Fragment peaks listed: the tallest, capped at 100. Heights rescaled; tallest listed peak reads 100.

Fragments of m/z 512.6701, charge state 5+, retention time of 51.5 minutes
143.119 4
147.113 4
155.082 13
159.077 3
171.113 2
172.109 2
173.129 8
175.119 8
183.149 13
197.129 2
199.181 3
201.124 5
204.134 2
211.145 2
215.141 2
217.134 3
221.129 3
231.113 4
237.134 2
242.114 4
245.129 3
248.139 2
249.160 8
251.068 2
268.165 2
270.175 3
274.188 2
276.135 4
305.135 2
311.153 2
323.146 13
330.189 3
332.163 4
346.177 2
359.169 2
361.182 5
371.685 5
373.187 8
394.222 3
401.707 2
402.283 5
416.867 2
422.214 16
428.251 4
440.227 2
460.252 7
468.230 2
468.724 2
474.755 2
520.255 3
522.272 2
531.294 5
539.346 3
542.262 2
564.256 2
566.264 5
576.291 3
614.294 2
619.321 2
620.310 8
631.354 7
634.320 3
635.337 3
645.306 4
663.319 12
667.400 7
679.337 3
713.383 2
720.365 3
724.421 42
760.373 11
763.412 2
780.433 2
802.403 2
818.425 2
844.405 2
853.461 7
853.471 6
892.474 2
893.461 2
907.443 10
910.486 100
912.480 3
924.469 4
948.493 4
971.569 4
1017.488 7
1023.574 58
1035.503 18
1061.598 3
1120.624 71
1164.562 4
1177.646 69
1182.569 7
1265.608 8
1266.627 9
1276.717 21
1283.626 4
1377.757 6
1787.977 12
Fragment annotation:
175.119,y1 +R
274.188,y2 +V
402.283,y3 +K
539.346,y4 +H
270.175,y4++
204.134,y5+++ +A
667.400,y6 +G
724.421,y7 +G
853.461,y8 +E
910.486,y9 +G
1023.574,y10 +L
1120.624,y11 +P
1177.646,y12 +G
1276.717,y13 +V
1377.757,y14 +T
713.383,y21+++
323.146,b3 +GQH
422.214,b4 +V
576.291,b6 +PG
663.319,b7 +S
332.163,b7++
760.373,b8 +P
907.443,b9 +F
1035.503,b10 +Q
1182.569,b11 +F
1283.626,b12 +T
720.365,b14++ +VG
892.474,y9-H2O
893.461,y9-NH3
818.425,y16-NH3++
305.135,b3-H2O
645.306,b7-H2O
371.685,b8-H2O++
1017.488,b10-H2O
1164.562,b11-H2O
1265.608,b12-H2O
394.222,a4
143.119,int(LG-CO)
155.082,int(PG)
171.113,int(LG)
173.129,int(TV-CO)
183.149,int(PL-CO)
197.129,int(VP)
201.124,int(TV)
211.145,int(PL)
217.134,int(PF-CO)
237.134,int(HV)
242.114,int(PGS)
245.129,int(PF)
248.139,int(FQ-CO)
268.165,int(GPL)
276.135,int(FQ)
373.187,int(PFQ)
520.255,int(PFQF)
614.294,int(PGSPFQ)
ID: GQHVPGSPFQFTVGPLGEGGAHKVR
Match probability: 0.99
Lower-ranked matches: none found
Mods: none; Molecular formula: C115H175N35O32; Calculated mass: 2558.3142 Da; Intensity explained: 79%; Bonds covered: 21 of 24; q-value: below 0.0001; Neutral mass: 2558.314 Da

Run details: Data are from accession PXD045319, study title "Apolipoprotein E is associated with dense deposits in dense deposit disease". The sample is from Homo sapiens. Conditions of this sample: material: laser-microdissected glomeruli (FFPE kidney biopsy); clinical group: C3 glomerulonephritis. Cleavage enzyme: trypsin.